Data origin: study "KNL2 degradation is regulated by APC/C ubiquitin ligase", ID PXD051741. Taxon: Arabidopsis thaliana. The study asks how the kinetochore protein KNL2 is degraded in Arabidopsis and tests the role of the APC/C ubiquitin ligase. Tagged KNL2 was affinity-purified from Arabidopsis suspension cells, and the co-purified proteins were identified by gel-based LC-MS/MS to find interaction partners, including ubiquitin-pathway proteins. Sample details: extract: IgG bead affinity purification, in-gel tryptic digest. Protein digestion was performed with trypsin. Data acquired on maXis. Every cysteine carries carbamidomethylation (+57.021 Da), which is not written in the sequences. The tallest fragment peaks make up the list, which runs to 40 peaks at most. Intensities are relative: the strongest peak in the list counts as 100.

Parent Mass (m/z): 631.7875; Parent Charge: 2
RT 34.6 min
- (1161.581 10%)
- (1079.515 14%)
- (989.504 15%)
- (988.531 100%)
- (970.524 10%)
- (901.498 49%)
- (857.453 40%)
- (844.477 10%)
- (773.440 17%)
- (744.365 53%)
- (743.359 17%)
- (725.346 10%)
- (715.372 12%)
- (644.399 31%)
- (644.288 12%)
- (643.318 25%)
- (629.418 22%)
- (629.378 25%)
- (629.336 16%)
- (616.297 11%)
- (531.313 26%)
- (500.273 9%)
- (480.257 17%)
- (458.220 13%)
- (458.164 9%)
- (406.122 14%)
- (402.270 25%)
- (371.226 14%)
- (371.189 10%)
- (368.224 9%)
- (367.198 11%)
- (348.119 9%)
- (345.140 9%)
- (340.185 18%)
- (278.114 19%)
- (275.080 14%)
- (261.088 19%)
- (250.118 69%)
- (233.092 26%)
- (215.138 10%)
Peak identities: 275.080 [b2] | 406.122 [b3] | 480.257 [y4] | 643.318 [y5] | 744.365 [y6] | 857.453 [y7]
Leading candidate: NCMITYAAYR (99%)
Chemical formula: C54H83N15O16S2 | Calculated monoisotopic mass: 1261.5584 Da | Precursor mass error: +1.6 ppm | Intensity explained: 19% | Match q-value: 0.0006 | Order taken from the database: N1-C2, A7-R10